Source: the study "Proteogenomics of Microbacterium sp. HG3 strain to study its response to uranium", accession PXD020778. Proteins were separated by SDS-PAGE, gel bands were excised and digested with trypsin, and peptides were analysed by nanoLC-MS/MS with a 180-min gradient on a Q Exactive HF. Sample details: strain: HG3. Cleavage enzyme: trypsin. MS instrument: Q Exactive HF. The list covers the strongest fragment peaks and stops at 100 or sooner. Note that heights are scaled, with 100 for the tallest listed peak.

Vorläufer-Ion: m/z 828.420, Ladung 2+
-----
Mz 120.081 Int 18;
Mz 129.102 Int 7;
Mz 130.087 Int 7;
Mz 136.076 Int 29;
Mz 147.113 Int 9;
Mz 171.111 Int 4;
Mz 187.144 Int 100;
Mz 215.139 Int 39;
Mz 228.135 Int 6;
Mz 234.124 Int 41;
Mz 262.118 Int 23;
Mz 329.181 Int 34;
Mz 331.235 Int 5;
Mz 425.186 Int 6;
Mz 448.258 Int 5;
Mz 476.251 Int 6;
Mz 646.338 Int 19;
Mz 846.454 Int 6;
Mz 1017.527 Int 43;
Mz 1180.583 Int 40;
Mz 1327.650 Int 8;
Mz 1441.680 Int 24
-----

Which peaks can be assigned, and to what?
187.144 a2 | 1017.527 y10 | 234.124 internal-NF-CO | 1180.583 y11 | 215.139 b2 | 329.181 b3 | 136.076 Imm-Y | 1441.680 y13 | 262.118 internal-NF | 646.338 y6 | 120.081 Imm-F | 147.113 y1 | 1327.650 y12 | 130.087 y1-NH3 | 129.102 y1-H2O | 228.135 internal-IN | 846.454 y8 | 476.251 b4 | 448.258 a4 | 331.235 y3 | 171.111 internal-LG

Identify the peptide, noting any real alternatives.
- TINFYGNSLGEEALK, near certain

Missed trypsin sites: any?
It has none.

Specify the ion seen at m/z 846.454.
m/z 846.454 corresponds to y8, i.e. the last 8 residues (SLGEEALK), charge 1+.

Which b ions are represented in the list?
b2, b3 and b4.

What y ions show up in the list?
y1, y3, y6, y8, y10, y11, y12 and y13.